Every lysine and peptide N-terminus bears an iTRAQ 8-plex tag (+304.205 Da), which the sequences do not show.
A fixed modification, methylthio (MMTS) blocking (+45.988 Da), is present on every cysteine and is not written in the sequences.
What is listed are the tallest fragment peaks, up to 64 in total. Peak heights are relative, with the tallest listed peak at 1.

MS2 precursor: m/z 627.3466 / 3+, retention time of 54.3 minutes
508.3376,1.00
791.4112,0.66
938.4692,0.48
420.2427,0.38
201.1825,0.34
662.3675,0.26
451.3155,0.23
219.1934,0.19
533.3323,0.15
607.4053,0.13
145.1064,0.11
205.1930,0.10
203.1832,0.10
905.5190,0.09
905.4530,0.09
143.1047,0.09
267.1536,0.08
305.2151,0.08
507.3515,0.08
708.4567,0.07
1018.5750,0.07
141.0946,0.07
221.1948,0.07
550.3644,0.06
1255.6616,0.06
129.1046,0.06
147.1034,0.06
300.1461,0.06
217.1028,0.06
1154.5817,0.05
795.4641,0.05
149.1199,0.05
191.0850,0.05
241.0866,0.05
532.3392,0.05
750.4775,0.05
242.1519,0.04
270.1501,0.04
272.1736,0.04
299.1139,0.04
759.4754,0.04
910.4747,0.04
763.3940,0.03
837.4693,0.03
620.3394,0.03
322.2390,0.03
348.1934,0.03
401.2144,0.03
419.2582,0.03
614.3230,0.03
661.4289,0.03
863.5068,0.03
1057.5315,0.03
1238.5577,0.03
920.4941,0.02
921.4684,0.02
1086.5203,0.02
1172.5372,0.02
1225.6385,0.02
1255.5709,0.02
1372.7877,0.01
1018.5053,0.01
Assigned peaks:
y1	451.3155
y2	508.3376
y3	607.4053
y4	708.4567
b1	420.2427
b2	533.3323
b3	662.3675
b4	791.4112
b5	938.4692
b7-18	1154.5817
intact tag	305.2151
Proposed peptide: DLEEFFSTVGK (confidence 0.99)
PTMs: only the fixed ones; Elemental formula: C72[13C]14H134N18[15N]2O26; Error: -0.5 ppm; Matched intensity: 55%; Backbone bonds with an ion: 9 of 10; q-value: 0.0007; Protein: RNA-binding protein 39 (RBM39, Q14498); Measured neutral mass: 1879.018 Da; Order not fixed by the main ion series: F6-S7

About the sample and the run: The sample was sourced from Homo sapiens. Experimental condition: strain: Calu-3; material: cells. Cleavage enzyme: trypsin. The instrument in this experiment was TripleTOF 5600.